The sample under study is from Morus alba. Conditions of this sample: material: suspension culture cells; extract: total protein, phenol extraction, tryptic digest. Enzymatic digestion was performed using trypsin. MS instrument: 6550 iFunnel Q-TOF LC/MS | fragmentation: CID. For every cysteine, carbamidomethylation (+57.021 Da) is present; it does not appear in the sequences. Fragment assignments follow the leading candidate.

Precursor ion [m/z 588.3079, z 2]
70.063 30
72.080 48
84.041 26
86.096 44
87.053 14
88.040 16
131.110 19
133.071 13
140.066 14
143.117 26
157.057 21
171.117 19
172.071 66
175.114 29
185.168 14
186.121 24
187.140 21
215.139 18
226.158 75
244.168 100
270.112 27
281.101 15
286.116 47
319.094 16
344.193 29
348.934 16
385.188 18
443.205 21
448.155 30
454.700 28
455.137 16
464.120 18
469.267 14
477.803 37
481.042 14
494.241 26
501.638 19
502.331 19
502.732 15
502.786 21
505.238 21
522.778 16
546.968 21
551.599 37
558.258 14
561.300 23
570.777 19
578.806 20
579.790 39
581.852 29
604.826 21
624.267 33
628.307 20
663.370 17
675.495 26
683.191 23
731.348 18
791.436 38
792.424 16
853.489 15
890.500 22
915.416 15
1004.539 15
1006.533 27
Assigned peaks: y2 +PK 244.17 | y7 791.44 | y8 +V 890.50 | y9 +N 1004.54 | b2 +NG 172.07 | b3 +N 286.12 | b4 +V 385.19 | y10-NH3 2+ 522.78 | b9-NH3 915.42 | parent-NH3 2+ 579.79 | P immonium 70.06 | V immonium 72.08 | L/I immonium 86.10 | D immonium 88.04
Match: NGNVDTAFIPK
Match confidence: strong
Also possible: nothing close
PTMs: none
Precursor mass error: +2.6 ppm
Matched intensity: 32%
Bonds covered: 4 of 10
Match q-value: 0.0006
Source protein: Biotin carboxylase (L484_008219, W9RVM8)
Location: 499-509
Observed mass: 1174.601 Da
Stretches of unproven order: N1-G2, D5-I9, P10-K11